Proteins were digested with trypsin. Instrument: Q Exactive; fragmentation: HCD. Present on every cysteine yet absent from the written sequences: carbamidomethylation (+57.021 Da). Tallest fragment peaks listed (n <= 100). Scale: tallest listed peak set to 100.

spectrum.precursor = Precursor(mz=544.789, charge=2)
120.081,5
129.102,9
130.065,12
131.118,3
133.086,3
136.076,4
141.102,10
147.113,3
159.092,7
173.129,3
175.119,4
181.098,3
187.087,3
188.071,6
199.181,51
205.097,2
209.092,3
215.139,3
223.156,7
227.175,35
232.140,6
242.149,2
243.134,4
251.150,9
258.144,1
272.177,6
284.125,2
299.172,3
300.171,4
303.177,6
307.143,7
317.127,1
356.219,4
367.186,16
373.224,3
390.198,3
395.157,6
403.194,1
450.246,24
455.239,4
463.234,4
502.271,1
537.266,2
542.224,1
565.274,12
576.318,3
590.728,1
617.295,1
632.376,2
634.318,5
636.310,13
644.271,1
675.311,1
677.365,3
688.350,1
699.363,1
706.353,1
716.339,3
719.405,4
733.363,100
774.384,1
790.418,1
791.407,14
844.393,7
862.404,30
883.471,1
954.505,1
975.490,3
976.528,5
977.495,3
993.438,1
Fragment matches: Imm-F = 120.081; y1 = 175.119; a2 = 199.181; int LE-CO = 215.139; b2 = 227.175; y2 = 232.140; int LE = 243.134; int PAD = 284.125; y3 = 303.177; b3 = 356.219; y7^2 = 367.186; y4 = 450.246; y5 = 565.274; y6 = 636.310; y7-NH3 = 716.339; y7 = 733.363; y8-H2O = 844.393; y8 = 862.404; y9 = 975.490
Rank 1: LLEPADFAGR, 0.99
Mods: none | Formula: C49H77N13O15 | Calculated monoisotopic mass: 1087.5662 Da | Explained intensity: 64% | Bond coverage: 9 of 9 | Neutral mass: 1087.563 Da
Probable co-eluting peptide: HLGFPFKEN, 2+, precursor 544.78. Ions: b2 = 251.150; y3 = 390.198; b4 = 455.239; y4 = 537.266; y5 = 634.318; b6 = 699.363